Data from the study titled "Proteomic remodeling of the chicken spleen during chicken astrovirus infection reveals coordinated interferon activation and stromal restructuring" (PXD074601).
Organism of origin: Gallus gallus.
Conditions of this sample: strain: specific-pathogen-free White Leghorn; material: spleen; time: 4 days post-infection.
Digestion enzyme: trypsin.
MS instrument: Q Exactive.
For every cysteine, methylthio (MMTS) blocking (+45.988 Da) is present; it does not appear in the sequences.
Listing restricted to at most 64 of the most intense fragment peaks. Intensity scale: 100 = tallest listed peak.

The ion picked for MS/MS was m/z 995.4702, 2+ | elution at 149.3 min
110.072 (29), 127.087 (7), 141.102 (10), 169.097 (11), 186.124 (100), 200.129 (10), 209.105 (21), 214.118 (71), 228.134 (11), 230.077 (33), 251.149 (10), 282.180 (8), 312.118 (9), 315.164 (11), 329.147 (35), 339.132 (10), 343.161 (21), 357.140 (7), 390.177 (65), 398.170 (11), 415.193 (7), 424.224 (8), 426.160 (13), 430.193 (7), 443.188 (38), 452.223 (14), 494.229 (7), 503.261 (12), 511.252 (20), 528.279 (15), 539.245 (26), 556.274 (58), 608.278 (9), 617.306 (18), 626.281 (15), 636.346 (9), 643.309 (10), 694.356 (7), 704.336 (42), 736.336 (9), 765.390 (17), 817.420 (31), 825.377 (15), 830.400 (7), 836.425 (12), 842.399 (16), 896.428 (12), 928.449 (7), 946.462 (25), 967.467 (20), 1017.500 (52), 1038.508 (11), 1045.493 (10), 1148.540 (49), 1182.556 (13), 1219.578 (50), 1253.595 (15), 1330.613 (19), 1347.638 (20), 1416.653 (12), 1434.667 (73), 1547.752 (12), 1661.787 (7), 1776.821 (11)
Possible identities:
* NVDNLSQAMAELSNLHAY, probability 99%
Modifications: none; Monoisotopic mass: 1988.9262 Da; Precursor error: -0.2 ppm; Intensity explained: 82%; Bonds covered: 14 of 17; Protein: Hemoglobin subunit alpha-D (HBAD, P02001); Position in protein: 72-89; Observed mass: 1988.926 Da; Specificity: one end was not made by the enzyme
Annotated peaks:
immonium H	110.072
a2	186.124
internal-HA	209.105
b2	214.118
internal-NL	228.134
internal-DN	230.077
internal-LH	251.149
b3-NH3	312.118
internal-NLS	315.164
b3	329.147
internal-DNL	343.161
y3	390.177
a4	415.193
b4-NH3	426.160
internal-DNLS	430.193
b4	443.188
internal-SNLH	452.223
y4	503.261
a5	528.279
b5-NH3	539.245
b5	556.274
y5	617.306
b6-NH3	626.281
b6	643.309
y6	704.336
y7	817.420
b8-NH3	825.377
b8	842.399
b17-NH3++	896.428
y8-H2O	928.449
y8	946.462
y9	1017.500
y10	1148.540
y11	1219.578
y12-NH3	1330.613
y12	1347.638
y13-H2O	1416.653
y13	1434.667
y14	1547.752
y15	1661.787
y16	1776.821